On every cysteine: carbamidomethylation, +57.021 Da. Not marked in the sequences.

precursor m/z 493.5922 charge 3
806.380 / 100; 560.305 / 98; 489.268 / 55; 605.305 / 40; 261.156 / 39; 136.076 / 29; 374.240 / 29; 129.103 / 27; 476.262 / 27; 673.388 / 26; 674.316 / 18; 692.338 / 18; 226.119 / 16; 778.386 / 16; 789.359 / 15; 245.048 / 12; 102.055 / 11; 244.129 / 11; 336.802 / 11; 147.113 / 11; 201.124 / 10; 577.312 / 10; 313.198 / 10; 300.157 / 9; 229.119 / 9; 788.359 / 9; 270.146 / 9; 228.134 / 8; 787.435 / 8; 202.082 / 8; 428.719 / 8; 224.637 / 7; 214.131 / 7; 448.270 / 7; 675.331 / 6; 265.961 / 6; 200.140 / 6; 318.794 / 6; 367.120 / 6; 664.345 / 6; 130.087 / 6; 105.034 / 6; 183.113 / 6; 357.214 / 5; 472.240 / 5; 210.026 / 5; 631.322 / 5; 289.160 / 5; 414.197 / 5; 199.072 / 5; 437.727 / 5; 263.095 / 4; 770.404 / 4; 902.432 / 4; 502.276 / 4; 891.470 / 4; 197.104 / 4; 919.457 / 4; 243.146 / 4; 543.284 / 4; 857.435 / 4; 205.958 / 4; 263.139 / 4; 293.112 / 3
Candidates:
- GRVYESNLADLNK	almost certain
Calculated mass: 1477.7525 Da
Precursor error: +1.5 ppm
Share of listed intensity explained: 81%
Precursor neutral mass: 1477.755 Da
Fragment annotation:
806.380 / 100 "b7"; 560.305 / 98 "y5"; 489.268 / 55 "y4"; 605.305 / 40 "b5"; 261.156 / 39 "y2"; 136.076 / 29 "immonium Y"; 374.240 / 29 "y3"; 129.103 / 27 "y1-H2O"; 476.262 / 27 "b4"; 673.388 / 26 "y6"; 674.316 / 18 "none"; 692.338 / 18 "b6"; 226.119 / 16 "none"; 778.386 / 16 "a7"; 789.359 / 15 "b7-NH3"; 245.048 / 12 "none"; 102.055 / 11 "immonium E"; 244.129 / 11 "y2-NH3"; 336.802 / 11 "none"; 147.113 / 11 "y1"; 201.124 / 10 "internal-DL-CO"; 577.312 / 10 "a5"; 313.198 / 10 "b3"; 300.157 / 9 "internal-LAD"; 229.119 / 9 "internal-DL"; 788.359 / 9 "none"; 270.146 / 9 "none"; 228.134 / 8 "internal-NL"; 787.435 / 8 "y7"; 202.082 / 8 "internal-SN"; 428.719 / 8 "none"; 224.637 / 7 "none"; 214.131 / 7 "b2"; 448.270 / 7 "a4"; 675.331 / 6 "none"; 265.961 / 6 "none"; 200.140 / 6 "internal-NL-CO"; 318.794 / 6 "none"; 367.120 / 6 "none"; 664.345 / 6 "a6"; 130.087 / 6 "y1-NH3"; 105.034 / 6 "none"; 183.113 / 6 "none"; 357.214 / 5 "y3-NH3"; 472.240 / 5 "y4-NH3"; 210.026 / 5 "none"; 631.322 / 5 "none"; 289.160 / 5 "none"; 414.197 / 5 "internal-NLAD"; 199.072 / 5 "none"; 437.727 / 5 "none"; 263.095 / 4 "none"; 770.404 / 4 "y7-NH3"; 902.432 / 4 "b8-NH3"; 502.276 / 4 "none"; 891.470 / 4 "a8"; 197.104 / 4 "b2-NH3"; 919.457 / 4 "b8"; 243.146 / 4 "y2-H2O"; 543.284 / 4 "y5-NH3"; 857.435 / 4 "y8-NH3"; 205.958 / 4 "none"; 263.139 / 4 "internal-VY"; 293.112 / 3 "internal-YE"

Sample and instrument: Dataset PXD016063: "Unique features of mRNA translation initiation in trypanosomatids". Organisms in this study: Leishmania tarentolae and Trypanosoma cruzi strain CL Brener. The protease used was trypsin. Note that the instrument was Q Exactive.